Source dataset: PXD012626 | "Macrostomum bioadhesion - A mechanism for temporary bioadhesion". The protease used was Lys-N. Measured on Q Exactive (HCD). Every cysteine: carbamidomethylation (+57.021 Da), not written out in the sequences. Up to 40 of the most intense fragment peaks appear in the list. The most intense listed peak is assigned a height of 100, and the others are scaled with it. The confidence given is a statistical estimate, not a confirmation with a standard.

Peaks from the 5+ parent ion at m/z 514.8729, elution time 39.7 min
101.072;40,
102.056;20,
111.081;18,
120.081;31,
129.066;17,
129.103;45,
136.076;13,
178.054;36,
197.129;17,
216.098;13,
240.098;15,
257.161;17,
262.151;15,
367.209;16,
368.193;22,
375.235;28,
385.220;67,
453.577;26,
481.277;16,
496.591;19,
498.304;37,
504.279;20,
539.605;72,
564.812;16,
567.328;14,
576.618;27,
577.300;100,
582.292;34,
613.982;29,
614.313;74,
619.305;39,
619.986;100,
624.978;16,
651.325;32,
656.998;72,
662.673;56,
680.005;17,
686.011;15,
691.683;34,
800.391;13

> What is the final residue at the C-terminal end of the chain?
That is leucine or isoleucine (L/I).

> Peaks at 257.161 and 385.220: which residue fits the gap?
Between the peaks lies a gap of 128.059, matching glutamine (Q), for which the residue mass is 128.059.

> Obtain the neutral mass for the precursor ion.
2569.328 Da, obtained as 5 × (m/z − 1.00728).

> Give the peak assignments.
375.24 y3 +SRL, 504.28 y4 +E, 619.31 y5 +D, 453.58 y11^3+, 496.59 y12^3+ +E, 539.61 y13^3+ +E, 577.30 y14^3+ +L, 619.99 y15^3+ +Q, 662.67 y16^3+ +Q, 691.68 y17^3+ +S, 257.16 b2 +KQ, 385.22 b3 +Q, 498.30 b4 +L, 800.39 y13-17^2+, 367.21 b3-18, 368.19 b3-17, 481.28 b4-17, 567.33 b5-18, 216.10 internal SQ, 101.07 immonium Q, 102.06 immonium E

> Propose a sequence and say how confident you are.
1. KQQLSQQLEEARRNLEDESRL (very high)

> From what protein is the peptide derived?
Paramyosin (A0A1I8JI03), residues 1331 to 1351 (shared; other genes: 3).

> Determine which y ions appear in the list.
y3, y4, y5, y11, y12, y13, y14, y15, y16 and y17.

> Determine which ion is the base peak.
You are looking at y15^3+ at m/z 619.986, which corresponds to the last 15 residues (QLEEARRNLEDESRL), charge 3+.